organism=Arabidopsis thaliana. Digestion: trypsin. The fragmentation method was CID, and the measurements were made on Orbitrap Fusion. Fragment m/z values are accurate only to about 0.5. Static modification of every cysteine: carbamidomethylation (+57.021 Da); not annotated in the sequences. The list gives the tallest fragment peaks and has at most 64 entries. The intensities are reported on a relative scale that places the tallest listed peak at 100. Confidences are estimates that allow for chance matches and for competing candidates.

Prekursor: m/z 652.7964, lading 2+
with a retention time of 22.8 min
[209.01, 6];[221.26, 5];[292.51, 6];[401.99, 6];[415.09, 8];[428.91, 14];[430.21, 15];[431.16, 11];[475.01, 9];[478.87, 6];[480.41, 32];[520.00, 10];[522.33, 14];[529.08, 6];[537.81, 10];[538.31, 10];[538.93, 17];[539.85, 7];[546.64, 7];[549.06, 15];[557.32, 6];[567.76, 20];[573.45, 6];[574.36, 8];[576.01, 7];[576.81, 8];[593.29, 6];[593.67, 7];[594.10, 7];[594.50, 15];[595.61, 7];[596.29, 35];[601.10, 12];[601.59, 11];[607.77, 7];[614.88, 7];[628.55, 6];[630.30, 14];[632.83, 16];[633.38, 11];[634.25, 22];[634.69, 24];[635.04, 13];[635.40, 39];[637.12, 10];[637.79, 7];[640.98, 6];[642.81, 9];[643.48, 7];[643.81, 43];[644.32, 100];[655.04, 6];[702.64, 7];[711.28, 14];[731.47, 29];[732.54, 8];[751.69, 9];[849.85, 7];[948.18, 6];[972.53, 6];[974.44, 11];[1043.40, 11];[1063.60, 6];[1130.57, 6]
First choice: IGCNEHNFASR, probability 0.99
Mods: only the fixed ones | Elemental formula: C53H81N19O18S | Calculated mass: 1303.5728 Da | Bonds covered: 9 of 10 | Residues whose order the peaks leave open: N4-E5
Fragment ions:
480.41,y4
594.50,y5
731.47,y6
974.44,y8
567.76,y9²⁺
596.29,y10²⁺
574.36,b5
711.28,b6
972.53,b8
1043.40,b9
522.33,b9²⁺
1130.57,b10
557.32,b5-NH3
643.81,precursor-H2O²⁺
595.61,y5 13C
732.54,y6 13C